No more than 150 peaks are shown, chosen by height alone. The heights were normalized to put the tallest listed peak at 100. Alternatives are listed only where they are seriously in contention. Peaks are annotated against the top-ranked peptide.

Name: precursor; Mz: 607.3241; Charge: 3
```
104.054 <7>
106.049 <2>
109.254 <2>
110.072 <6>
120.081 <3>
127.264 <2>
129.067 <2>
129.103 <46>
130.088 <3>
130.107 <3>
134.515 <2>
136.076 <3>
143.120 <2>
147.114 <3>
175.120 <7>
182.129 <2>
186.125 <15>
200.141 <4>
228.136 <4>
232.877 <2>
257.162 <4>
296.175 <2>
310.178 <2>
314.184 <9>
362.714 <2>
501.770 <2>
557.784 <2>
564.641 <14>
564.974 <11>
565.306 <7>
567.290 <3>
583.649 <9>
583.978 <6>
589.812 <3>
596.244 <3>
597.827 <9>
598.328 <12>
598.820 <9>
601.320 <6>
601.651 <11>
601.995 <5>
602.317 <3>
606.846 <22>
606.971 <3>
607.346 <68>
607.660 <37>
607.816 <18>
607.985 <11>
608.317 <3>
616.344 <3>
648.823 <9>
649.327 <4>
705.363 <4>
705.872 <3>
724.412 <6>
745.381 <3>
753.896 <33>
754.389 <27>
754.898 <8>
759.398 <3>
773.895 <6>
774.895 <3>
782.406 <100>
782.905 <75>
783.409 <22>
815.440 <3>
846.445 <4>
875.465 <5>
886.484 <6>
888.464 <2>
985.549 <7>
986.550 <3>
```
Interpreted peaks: 104.054 is Imm-M, 120.081 is b3-H2O²⁺, 129.067 is b2, 136.076 is Imm-Y, 175.120 is y1, 186.125 is int(GK), 257.162 is b3, 296.175 is b4-H2O, 314.184 is b4, 501.770 is y8²⁺, 564.641 is y14³⁺, 564.974 is y14³⁺+i, 565.306 is y14³⁺+2i, 567.290 is y9²⁺, 583.649 is y15³⁺, 583.978 is y15³⁺+i, 598.328 is y5-H2O, 601.320 is p-H2O³⁺, 601.651 is p-NH3³⁺, 616.344 is y5, 648.823 is y10²⁺, 649.327 is y10²⁺+i, 705.363 is y11²⁺, 745.381 is y6, 753.896 is y12²⁺, 759.398 is b14²⁺, 773.895 is y13-NH3²⁺, 782.406 is y13²⁺, 782.905 is y13²⁺+i, 783.409 is y13²⁺+2i, 846.445 is y7
Top candidate: AGKGPIYMRTEEAIQR
Certainty: very high
Elemental formula: C78H130N24O24S
Precursor mass error: +5.2 ppm
Backbone bonds with an ion: 13 of 15
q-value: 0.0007
Source protein: Adenylylsulfate reductase subunit A (SAMN02745219_03058, A0A1M6L506)

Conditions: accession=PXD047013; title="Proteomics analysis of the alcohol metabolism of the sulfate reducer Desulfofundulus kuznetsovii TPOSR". Species: Desulfofundulus sp. TPOSR. Conditions of this sample: strain: TPOSR (DSM 110707); genome: GCF_011393055.1; material: cells; treatment: methanol (20 mM) as electron donor; time: mid-exponential phase. Digestion protease: trypsin. Instrument: Orbitrap Exploris 480; fragmentation: HCD.